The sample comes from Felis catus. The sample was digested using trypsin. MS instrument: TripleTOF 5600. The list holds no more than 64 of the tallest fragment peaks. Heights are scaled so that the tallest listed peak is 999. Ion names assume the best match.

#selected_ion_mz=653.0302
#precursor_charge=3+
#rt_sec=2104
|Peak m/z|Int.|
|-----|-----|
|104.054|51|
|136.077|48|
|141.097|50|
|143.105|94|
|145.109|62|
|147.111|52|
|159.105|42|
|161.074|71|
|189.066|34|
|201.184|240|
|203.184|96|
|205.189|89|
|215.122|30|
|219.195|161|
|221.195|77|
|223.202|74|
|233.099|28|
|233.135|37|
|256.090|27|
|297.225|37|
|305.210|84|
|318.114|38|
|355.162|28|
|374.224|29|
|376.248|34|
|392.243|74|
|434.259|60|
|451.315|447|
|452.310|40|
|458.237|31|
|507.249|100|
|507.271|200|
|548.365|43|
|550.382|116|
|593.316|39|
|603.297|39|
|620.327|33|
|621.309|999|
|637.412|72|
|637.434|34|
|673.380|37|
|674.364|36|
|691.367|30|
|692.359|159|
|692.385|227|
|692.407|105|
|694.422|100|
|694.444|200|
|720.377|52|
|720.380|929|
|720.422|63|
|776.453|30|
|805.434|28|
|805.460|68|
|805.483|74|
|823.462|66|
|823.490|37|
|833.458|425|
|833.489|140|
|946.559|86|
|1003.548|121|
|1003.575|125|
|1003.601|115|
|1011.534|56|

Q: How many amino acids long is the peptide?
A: It has 13 residues.

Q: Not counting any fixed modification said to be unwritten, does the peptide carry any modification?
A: Yes, it is modified: an iTRAQ 8-plex tag on the N-terminus and an iTRAQ 8-plex tag on K13.

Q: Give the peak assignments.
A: 451.315 = y1 | 550.382 = y2 | 637.412 = y3 | 694.444 = y4 | 823.490 = y5 | 1011.534 = y7 | 392.243 = b1 | 507.271 = b2 | 621.309 = b3 | 720.380 = b4 | 833.458 = b5 | 946.559 = b6 | 1003.575 = b7 | 805.483 = y5-H2O | 603.297 = b3-H2O | 593.316 = a3 | 692.385 = a4 | 104.054 = M immonium | 305.210 = intact tag

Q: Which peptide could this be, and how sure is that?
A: (itraq8)-SDNVLLGMEGSVK(itraq8)
Probability correct: 0.99